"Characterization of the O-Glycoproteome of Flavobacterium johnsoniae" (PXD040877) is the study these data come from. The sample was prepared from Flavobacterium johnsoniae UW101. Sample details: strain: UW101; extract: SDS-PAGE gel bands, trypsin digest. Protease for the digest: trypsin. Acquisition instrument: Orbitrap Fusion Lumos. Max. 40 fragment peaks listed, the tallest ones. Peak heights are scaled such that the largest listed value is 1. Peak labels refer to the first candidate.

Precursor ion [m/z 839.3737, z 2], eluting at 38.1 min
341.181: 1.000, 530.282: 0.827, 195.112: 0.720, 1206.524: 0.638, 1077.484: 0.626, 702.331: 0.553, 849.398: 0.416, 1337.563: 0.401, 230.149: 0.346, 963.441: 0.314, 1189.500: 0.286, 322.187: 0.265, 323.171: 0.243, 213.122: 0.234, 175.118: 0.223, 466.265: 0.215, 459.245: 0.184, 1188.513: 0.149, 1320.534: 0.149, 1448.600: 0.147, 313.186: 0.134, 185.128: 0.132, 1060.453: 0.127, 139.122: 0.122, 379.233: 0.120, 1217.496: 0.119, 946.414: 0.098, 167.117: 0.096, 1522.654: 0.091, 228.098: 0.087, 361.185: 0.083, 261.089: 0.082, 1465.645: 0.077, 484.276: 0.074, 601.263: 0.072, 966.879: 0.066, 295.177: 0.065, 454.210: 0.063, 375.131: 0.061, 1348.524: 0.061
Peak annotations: 175.118 y1 +R, 322.187 y2 +F, 459.245 y3 +H, 530.282 y4 +A, 702.331 y6 +GD, 849.398 y7 +F, 963.441 y8 +N, 1077.484 y9 +N, 1206.524 y10 +E, 1337.563 y11 +M, 1522.654 y13 +GQ, 213.122 b2 +[Acetyl]-IG, 341.181 b3 +Q, 601.263 b5 +ME, 946.414 y8-NH3, 1060.453 y9-NH3, 1188.513 y10-H2O, 1189.500 y10-NH3, 1320.534 y11-NH3, 1448.600 y12-NH3, 195.112 b2-H2O, 323.171 b3-H2O, 454.210 b4-H2O, 185.128 a2, 313.186 a3, 261.089 internal ME, 375.131 internal MEN
Likeliest peptide: [Acetyl]-IGQMENNFGDAHFR
How sure: 0.85
Other candidates: nothing close
Elemental formula: C72H104N22O23S | Calculated monoisotopic mass: 1676.7365 Da | Mass error: -2.2 ppm | Intensity explained: 84% | Cleavages seen: 12 of 13 | Taxon: Flavobacterium johnsoniae | Residues the ladder does not order: G9-D10